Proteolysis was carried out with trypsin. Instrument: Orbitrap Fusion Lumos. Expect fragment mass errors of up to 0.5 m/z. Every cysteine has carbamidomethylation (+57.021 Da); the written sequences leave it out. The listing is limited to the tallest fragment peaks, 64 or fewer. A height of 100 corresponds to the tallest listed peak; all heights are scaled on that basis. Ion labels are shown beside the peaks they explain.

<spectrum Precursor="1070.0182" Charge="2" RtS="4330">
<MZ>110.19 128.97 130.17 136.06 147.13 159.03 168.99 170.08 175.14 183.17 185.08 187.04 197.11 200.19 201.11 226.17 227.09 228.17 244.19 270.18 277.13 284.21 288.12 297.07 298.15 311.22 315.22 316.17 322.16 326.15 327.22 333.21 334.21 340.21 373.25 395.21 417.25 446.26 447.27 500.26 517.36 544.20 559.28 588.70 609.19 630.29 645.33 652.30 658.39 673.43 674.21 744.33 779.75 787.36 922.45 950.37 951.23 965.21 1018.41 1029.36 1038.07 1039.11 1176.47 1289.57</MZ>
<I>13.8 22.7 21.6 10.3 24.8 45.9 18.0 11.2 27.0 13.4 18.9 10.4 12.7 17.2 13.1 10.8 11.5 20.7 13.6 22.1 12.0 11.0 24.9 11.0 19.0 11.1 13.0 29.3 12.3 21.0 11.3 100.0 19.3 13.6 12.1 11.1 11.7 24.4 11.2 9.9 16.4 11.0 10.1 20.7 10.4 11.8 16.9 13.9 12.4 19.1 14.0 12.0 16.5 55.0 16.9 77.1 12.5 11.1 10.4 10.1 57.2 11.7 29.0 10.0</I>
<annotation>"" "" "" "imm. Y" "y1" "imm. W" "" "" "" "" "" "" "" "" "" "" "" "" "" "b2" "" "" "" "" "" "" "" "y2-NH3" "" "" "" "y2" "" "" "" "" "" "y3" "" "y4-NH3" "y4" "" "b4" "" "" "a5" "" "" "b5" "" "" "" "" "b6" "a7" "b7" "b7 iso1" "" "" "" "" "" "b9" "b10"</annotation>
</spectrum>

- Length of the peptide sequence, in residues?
  Length: 17 residues.

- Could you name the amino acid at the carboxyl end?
  Lysine (K)

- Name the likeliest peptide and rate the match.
  RLECVEYPELGM(ox)EAIWK
Confidence: 99%

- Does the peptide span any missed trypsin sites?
  Uncut after R1; total 1.

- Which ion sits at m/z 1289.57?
  Ion: b10. m/z: 1289.57. Corresponds to the first 10 residues (RLECVEYPEL), charge 1+.